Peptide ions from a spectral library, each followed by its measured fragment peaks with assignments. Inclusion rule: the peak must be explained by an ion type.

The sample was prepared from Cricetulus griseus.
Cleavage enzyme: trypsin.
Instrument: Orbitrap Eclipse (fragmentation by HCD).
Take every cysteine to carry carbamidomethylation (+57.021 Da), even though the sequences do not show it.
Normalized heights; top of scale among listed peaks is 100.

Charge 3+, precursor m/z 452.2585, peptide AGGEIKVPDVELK
m/z 129.066 (I 23) b2
m/z 129.102 (I 51) y1-H2O
m/z 130.086 (I 9) y1-NH3
m/z 147.113 (I 17) y1
m/z 159.077 (I 5) int. GE-CO
m/z 186.088 (I 6) b3
m/z 187.072 (I 9) int. GE
m/z 197.129 (I 6) int. VP
m/z 213.087 (I 8) int. PD
m/z 229.119 (I 4) int. VE
m/z 242.187 (I 20) y2-H2O
m/z 244.093 (I 23) int. GGE
m/z 260.197 (I 31) y2
m/z 300.156 (I 5) int. GEI
m/z 312.156 (I 9) int. VPD
m/z 315.131 (I 13) b4
m/z 341.256 (I 6) int. IKV
m/z 350.698 (I 25) y6 2+
m/z 357.178 (I 11) int. GGEI
m/z 371.232 (I 7) y3-H2O
m/z 389.241 (I 7) y3
m/z 400.221 (I 6) a5
m/z 428.215 (I 10) b5
m/z 441.199 (I 18) int. PDVE
m/z 464.280 (I 8) y8 2+
m/z 488.310 (I 24) y4
m/z 520.823 (I 10) y9 2+
m/z 554.284 (I 10) int. PDVEL
m/z 556.309 (I 4) b6
m/z 576.339 (I 4) y10-H2O 2+
m/z 603.333 (I 14) y5
m/z 613.855 (I 22) y11 2+
m/z 642.365 (I 59) y12 2+
m/z 655.379 (I 11) b7
m/z 700.389 (I 100) y6
m/z 781.447 (I 5) y7-H2O
m/z 799.457 (I 42) y7
m/z 927.553 (I 23) y8
Match confidence: 99%

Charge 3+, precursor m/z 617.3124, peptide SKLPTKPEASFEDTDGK
m/z 198.124 (I 10) b2-H2O
m/z 199.108 (I 15) b2-NH3
m/z 204.134 (I 17) y2
m/z 216.135 (I 51) b2
m/z 311.208 (I 27) b3-H2O
m/z 327.203 (I 19) int. PTK
m/z 329.219 (I 40) b3
m/z 420.209 (I 10) y4
m/z 598.261 (I 9) y11 2+
m/z 662.307 (I 17) y12 2+
m/z 761.358 (I 100) y14 2+
m/z 817.900 (I 52) y15 2+
m/z 898.380 (I 9) y8
m/z 969.417 (I 11) y9
m/z 1195.511 (I 72) y11
Match confidence: 99%

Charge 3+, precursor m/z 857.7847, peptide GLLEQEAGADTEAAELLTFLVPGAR
m/z 171.113 (I 9) b2
m/z 173.093 (I 6) int. EA-CO
m/z 175.119 (I 69) y1
m/z 187.144 (I 10) int. LT-CO
m/z 197.129 (I 6) int. VP
m/z 201.087 (I 11) int. EA
m/z 215.139 (I 14) int. LT
m/z 227.175 (I 7) int. LL
m/z 243.134 (I 8) int. LE
m/z 258.109 (I 6) int. EQ
m/z 272.125 (I 6) int. EAA
m/z 284.197 (I 7) b3
m/z 400.231 (I 100) y4
m/z 413.241 (I 10) b4
m/z 499.299 (I 60) y5
m/z 612.384 (I 39) y6
m/z 670.342 (I 10) b6
m/z 741.381 (I 14) b7
m/z 759.452 (I 46) y7
m/z 860.500 (I 72) y8
m/z 869.438 (I 13) b9
m/z 973.583 (I 18) y9
m/z 1068.495 (I 12) b11-NH3
m/z 1485.670 (I 14) b15
m/z 1486.681 (I 21) b15 13C
Match confidence: 99%

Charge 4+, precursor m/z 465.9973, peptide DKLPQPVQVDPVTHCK
m/z 169.134 (I 53) int. PV-CO
m/z 173.129 (I 12) int. VT-CO
m/z 183.113 (I 18) int. VT-H2O
m/z 197.129 (I 19) int. PV
m/z 200.140 (I 19) int. VQ-CO
m/z 201.124 (I 11) int. VT
m/z 226.119 (I 28) b2-H2O
m/z 228.135 (I 17) int. VQ
m/z 244.130 (I 20) b2
m/z 291.667 (I 21) b5 2+
m/z 307.145 (I 32) y2
m/z 325.188 (I 29) int. QPV
m/z 339.204 (I 36) b3-H2O
m/z 340.192 (I 13) b6 2+
m/z 343.162 (I 9) int. QVD
m/z 357.215 (I 57) b3
m/z 371.191 (I 68) y6 2+
m/z 427.222 (I 9) y11 3+
m/z 428.704 (I 12) y7 2+
m/z 435.237 (I 12) int. PVTH
m/z 444.204 (I 25) y3
m/z 454.267 (I 20) b4
m/z 533.263 (I 54) y9-H2O 2+
m/z 533.758 (I 71) y9-NH3 2+
m/z 539.285 (I 25) int. PVQVD
m/z 542.268 (I 16) y9 2+
m/z 545.252 (I 62) y4
m/z 565.301 (I 19) b5-NH3
m/z 582.327 (I 80) b5
m/z 591.803 (I 8) y10 2+
m/z 640.329 (I 32) y11 2+
m/z 644.321 (I 16) y5
m/z 741.373 (I 100) y6
m/z 856.400 (I 49) y7
m/z 955.469 (I 25) y8
m/z 1066.503 (I 12) y9-NH3
m/z 1083.527 (I 14) y9
Match confidence: 99%

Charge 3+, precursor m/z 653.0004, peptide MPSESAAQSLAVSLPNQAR
m/z 173.129 (I 4) int. SL-CO
m/z 175.119 (I 5) y1
m/z 201.124 (I 3) int. SL
m/z 246.156 (I 3) y2
m/z 293.159 (I 11) y5 2+
m/z 340.162 (I 2) int. PNQ
m/z 349.702 (I 3) y6 2+
m/z 488.258 (I 3) y4
m/z 543.243 (I 2) int. PSESAA
m/z 568.285 (I 4) y5-NH3
m/z 585.311 (I 100) y5
m/z 603.245 (I 3) b6
m/z 674.282 (I 7) b7
m/z 698.395 (I 15) y6
m/z 785.427 (I 56) y7
m/z 802.341 (I 9) b8
m/z 871.362 (I 23) b9-H2O
m/z 884.496 (I 25) y8
m/z 889.373 (I 20) b9
m/z 955.533 (I 24) y9
m/z 984.447 (I 4) b10-H2O
m/z 1002.457 (I 7) b10
m/z 1055.483 (I 4) b11-H2O
m/z 1073.494 (I 11) b11
m/z 1241.584 (I 5) b13-H2O
Match confidence: 98%